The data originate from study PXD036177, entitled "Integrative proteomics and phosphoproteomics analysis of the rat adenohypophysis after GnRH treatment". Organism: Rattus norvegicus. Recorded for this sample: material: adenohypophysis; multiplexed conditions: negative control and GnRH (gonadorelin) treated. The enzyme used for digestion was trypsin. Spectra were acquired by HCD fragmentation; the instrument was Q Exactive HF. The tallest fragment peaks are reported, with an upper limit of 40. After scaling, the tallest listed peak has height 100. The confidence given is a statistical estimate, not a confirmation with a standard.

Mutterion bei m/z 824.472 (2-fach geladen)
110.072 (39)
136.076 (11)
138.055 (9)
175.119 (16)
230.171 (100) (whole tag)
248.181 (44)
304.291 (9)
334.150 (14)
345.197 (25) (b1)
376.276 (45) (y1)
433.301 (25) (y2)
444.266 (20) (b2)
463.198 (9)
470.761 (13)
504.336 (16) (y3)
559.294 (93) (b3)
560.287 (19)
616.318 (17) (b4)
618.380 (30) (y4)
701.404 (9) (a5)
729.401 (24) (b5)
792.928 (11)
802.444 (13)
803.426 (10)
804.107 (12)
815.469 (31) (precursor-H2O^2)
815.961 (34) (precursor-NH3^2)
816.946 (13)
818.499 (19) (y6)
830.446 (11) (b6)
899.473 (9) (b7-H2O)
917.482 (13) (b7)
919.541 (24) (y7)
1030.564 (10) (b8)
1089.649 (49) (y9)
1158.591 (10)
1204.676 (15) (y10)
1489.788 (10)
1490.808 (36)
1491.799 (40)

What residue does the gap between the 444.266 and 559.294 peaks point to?
Difference 115.028, in line with aspartate (D) (residue mass 115.027).

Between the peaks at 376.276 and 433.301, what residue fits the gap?
Spacing 57.025 -> glycine (G), residue mass 57.021.

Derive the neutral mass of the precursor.
1646.929 Da. Working: subtract the proton mass 1.00728 from the m/z, then multiply by 2.

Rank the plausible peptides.
[TMT6plex]-DVDGLTSINAGK[TMT6plex] 0.99

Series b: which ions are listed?
b1, b2, b3, b4, b5, b6, b7 and b8.